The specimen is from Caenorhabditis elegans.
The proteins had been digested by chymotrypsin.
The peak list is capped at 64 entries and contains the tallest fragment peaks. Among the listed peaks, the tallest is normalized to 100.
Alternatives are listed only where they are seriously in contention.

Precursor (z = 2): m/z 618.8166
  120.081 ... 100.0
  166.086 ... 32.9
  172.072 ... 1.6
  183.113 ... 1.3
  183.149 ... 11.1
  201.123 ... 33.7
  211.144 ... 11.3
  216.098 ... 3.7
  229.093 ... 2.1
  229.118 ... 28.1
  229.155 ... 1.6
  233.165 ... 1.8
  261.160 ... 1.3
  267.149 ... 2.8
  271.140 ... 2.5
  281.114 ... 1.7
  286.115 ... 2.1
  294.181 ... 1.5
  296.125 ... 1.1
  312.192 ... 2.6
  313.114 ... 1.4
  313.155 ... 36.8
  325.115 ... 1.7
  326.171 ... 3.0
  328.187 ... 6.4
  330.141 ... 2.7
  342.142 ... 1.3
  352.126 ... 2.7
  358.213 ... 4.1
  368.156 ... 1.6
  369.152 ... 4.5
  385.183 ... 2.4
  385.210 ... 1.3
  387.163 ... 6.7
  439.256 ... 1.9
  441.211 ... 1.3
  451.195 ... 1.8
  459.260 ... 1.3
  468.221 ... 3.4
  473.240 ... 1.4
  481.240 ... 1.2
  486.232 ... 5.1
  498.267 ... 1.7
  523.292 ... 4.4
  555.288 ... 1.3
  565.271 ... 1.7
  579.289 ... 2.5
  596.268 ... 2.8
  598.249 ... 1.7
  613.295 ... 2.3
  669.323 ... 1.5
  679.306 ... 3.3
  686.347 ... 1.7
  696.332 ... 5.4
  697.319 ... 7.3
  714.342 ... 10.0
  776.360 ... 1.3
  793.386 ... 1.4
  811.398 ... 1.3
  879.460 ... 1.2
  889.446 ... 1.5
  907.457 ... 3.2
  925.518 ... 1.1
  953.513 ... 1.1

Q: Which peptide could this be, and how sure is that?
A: DLVGNNTPIFF
Reliability: 0.99
Runners-up: none in contention

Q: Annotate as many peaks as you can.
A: 120.081 is F immonium, 166.086 is y1, 172.072 is internal GN, 183.149 is internal PI-CO, 201.123 is a2, 211.144 is internal PI, 216.098 is internal NT, 229.093 is internal NN, 229.118 is b2, 233.165 is internal IF-CO, 261.160 is internal IF, 271.140 is internal VGN, 286.115 is internal GNN, 294.181 is internal TPI-H2O, 312.192 is internal TPI, 313.155 is y2, 328.187 is b3, 330.141 is internal NNT, 358.213 is internal PIF, 385.183 is internal VGNN, 385.210 is b4, 387.163 is internal GNNT, 459.260 is internal TPIF, 481.240 is b5-H2O, 523.292 is y4, 596.268 is b6-NH3, 613.295 is b6, 686.347 is a7, 696.332 is b7-H2O, 697.319 is b7-NH3, 714.342 is b7, 793.386 is b8-H2O, 811.398 is b8, 907.457 is b9-NH3